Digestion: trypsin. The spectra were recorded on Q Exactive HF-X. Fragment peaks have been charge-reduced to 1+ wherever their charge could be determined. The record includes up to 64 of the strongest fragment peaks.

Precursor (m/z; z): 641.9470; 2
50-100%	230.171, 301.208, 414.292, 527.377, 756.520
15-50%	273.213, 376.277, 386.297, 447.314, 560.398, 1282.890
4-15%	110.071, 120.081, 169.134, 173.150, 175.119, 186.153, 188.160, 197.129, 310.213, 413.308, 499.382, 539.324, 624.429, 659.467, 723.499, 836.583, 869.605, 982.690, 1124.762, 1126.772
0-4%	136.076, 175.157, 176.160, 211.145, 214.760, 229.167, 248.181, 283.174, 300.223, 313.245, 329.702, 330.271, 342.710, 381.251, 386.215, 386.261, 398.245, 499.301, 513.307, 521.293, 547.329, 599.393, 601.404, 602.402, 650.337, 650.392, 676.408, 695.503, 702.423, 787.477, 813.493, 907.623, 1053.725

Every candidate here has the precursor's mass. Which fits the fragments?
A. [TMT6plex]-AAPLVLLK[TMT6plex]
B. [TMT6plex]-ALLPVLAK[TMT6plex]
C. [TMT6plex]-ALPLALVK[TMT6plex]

Option B. Looking at matched b and y ions, we get 4 for A, 14 for B and 8 for C.

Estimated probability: 0.99
Fragment annotation: b2 414.292, intact tag 230.171, b1 301.208, y5 756.520, b3 527.377, y1 376.277, precursor 1282.890, y2 447.314, y3 560.398, a1 273.213, a2 386.297, a3 499.382, int. PV 197.129, int. PV-CO 169.134, int. LPV 310.213, b5 723.499, y6 869.605, y4 659.467, b6 836.583, y7 982.690, b4 624.429, int. PVLA 381.251, a5 695.503, int. LP 211.145, b7 907.623